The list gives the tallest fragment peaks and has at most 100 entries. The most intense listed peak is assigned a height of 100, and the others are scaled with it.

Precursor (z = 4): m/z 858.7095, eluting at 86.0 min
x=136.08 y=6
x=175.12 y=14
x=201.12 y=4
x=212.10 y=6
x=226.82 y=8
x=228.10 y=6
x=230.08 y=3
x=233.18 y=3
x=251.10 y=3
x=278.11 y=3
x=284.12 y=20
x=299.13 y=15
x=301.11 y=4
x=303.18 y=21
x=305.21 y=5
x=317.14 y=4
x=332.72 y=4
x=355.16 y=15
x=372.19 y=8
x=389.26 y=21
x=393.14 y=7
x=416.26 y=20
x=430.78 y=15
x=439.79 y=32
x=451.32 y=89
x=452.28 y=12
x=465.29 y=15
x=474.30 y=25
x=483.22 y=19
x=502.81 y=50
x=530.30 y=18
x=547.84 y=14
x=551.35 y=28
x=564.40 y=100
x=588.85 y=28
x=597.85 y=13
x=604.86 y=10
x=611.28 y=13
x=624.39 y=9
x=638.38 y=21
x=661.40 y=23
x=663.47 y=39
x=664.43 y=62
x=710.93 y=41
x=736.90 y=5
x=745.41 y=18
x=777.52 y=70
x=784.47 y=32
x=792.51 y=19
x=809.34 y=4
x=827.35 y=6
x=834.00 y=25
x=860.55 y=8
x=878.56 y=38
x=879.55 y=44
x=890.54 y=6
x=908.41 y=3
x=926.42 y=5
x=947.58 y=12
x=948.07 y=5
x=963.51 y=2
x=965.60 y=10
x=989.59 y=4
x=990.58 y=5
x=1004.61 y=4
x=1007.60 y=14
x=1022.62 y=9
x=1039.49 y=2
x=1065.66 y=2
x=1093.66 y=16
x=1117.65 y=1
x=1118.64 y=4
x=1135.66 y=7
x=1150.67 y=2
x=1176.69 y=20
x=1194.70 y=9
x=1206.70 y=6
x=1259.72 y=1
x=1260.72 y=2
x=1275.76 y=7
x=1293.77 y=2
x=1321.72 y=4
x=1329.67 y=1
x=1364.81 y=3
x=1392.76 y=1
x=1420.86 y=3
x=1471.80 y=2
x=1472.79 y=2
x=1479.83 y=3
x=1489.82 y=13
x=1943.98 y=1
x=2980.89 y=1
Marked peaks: y1 +K(+304.21) at 451.32, y2 +L at 564.40, y3 +V at 663.47, y4 +E at 792.51, y5 +S at 879.55, y6 +Q at 1007.60, y7 +Q at 1135.66, y8 +A at 1206.70, y9 +D at 1321.72, y10 +A at 1392.76, y11 +P at 1489.82, y11++ at 745.41, b1 +(+304.21)-F at 452.28, b2 +V at 551.35, b3 +L at 664.43, b4 +L at 777.52, b5 +T at 878.56, b6 +S at 965.60, b7 +G at 1022.62, b8 +A at 1093.66, b9 +T at 1194.70, b10 +V at 1293.77, b11 +A at 1364.81, b12 +D at 1479.83, y6-H2O at 989.59, y6-NH3 at 990.58, y7-H2O at 1117.65, y7-NH3 at 1118.64, y11-H2O at 1471.80, y11-NH3 at 1472.79, y11-NH3++ at 736.90, b5-H2O at 860.55, b7-H2O at 1004.61, b9-H2O at 1176.69, b10-H2O at 1275.76, a8 at 1065.66, internal-TV at 201.12, internal-ND at 230.08, internal-YN at 278.11, internal-DAP at 284.12, internal-NDA at 301.11, internal-TSGA at 317.14, internal-DAPA at 355.16, internal-DYN at 393.14, internal-PADAQ at 483.22, internal-PADAQQ at 611.28, imm(Y) at 136.08, cleaved tag at 305.21
Likeliest peptide: (+304.21)-FVLLTSGATVADYNDAPADAQQSEVLK(+304.21)
Match confidence: very strong
Chemical formula: C140[13C]14H245N33[15N]4O50 | Theoretical neutral mass: 3430.8117 Da | Precursor error: -0.8 ppm | Explained intensity: 58% | Backbone bonds with an ion: 23 of 26 | Measured neutral mass: 3430.809 Da | Order taken from the database: Y13-A16

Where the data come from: enzyme=trypsin. Acquired on Orbitrap Fusion Lumos.